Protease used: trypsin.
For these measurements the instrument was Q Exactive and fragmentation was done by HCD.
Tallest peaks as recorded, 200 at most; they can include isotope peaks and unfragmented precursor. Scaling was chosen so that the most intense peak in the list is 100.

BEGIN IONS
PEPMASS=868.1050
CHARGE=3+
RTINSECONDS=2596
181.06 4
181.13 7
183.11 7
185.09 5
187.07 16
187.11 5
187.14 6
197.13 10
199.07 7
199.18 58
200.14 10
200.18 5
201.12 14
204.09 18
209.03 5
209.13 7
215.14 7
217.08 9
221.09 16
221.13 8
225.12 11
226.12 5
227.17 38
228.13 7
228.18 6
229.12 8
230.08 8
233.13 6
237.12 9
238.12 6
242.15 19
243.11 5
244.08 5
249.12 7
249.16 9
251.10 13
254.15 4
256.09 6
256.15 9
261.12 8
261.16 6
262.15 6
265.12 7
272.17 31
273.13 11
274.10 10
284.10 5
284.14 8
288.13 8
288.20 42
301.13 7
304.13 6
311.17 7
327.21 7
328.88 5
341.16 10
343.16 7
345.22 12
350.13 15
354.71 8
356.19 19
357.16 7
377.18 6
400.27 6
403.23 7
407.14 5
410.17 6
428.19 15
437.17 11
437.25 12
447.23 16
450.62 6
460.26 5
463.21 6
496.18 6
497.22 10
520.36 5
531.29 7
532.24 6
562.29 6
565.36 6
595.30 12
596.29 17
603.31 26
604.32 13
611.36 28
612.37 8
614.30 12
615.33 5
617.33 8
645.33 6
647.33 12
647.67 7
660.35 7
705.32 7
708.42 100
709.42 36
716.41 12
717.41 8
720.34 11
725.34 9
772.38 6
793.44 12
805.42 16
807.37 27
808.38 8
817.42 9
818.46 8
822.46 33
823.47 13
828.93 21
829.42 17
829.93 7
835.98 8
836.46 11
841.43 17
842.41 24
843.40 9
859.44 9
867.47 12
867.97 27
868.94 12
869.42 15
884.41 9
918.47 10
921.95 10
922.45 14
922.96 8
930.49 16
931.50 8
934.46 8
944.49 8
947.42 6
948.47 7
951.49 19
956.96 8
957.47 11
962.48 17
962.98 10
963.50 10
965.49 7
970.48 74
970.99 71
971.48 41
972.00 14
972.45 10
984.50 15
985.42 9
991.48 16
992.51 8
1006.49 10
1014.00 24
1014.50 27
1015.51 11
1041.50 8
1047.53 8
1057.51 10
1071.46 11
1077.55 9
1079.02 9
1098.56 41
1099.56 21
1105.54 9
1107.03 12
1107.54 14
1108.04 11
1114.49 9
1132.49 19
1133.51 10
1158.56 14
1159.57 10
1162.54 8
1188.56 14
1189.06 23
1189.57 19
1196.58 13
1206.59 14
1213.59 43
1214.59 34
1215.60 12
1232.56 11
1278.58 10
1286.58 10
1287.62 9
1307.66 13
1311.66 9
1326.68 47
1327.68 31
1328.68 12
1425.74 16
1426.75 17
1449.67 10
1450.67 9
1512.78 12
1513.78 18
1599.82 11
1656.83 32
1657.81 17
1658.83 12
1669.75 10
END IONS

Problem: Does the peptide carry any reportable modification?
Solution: No reportable modification.

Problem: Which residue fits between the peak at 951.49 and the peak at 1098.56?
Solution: The residue matching the gap of 147.07 is phenylalanine (F), residue mass 147.07.

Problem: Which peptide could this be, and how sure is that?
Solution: LLYGESPWGSSVIDFENPPNKPR (confidence 99%)

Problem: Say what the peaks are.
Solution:
* 185.09 = int. SP
* 187.07 = int. GE
* 187.11 = int. SV
* 199.07 = int. ES-H2O
* 199.18 = a2
* 200.18 = a2 13C
* 201.12 = int. ID-CO
* 217.08 = int. ES
* 221.09 = int. YG
* 227.17 = b2
* 228.18 = b2 13C
* 229.12 = int. ID
* 256.09 = int. GES-H2O
* 256.15 = int. PW-CO
* 272.17 = y2
* 274.10 = int. GES
* 284.14 = int. PW
* 341.16 = int. PWG
* 350.13 = int. YGE
* 354.71 = y6++
* 400.27 = y3
* 403.23 = y7-NH3++
* 428.19 = int. SPWG
* 437.17 = int. YGES
* 437.25 = int. PPNK
* 611.36 = y5
* 614.30 = int. PWGSSV
* 645.33 = b6-H2O
* 708.42 = y6
* 709.42 = y6 13C
* 805.42 = y7-NH3
* 822.46 = y7
* 823.47 = y7 13C
* 828.93 = y15++
* 921.95 = y16++
* 922.45 = y16++ 13C
* 922.96 = y16++ 13C2
* 934.46 = y8-NH3
* 951.49 = y8
* 970.48 = y17++
* 970.99 = y17++ 13C
* 971.48 = y17++ 13C2
* 1014.00 = y18++
* 1014.50 = y18++ 13C
* 1098.56 = y9
* 1099.56 = y9 13C
* 1107.03 = y20++
* 1107.54 = y20++ 13C
* 1108.04 = y20++ 13C2
* 1188.56 = y21++
* 1189.06 = y21++ 13C
* 1189.57 = y21++ 13C2
* 1196.58 = y10-NH3
* 1213.59 = y10
* 1214.59 = y10 13C
* 1215.60 = y10 13C2
* 1326.68 = y11
* 1327.68 = y11 13C
* 1328.68 = y11 13C2
* 1425.74 = y12
* 1426.75 = y12 13C
* 1512.78 = y13
* 1513.78 = y13 13C
* 1599.82 = y14
* 1656.83 = y15

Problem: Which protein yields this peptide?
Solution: Acetyl-CoA carboxylase, isoform A (Acc, A1Z784), residues 615 to 637; number of other genes with the same peptide: 1.

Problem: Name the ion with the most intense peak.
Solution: The ion observed at m/z 708.42 is y6. It represents the last 6 residues (PPNKPR), charge 1+.

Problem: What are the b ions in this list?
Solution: b2.

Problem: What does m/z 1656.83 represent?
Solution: mz=1656.83; ion=y15; description=the last 15 residues (GSSVIDFENPPNKPR), charge 1+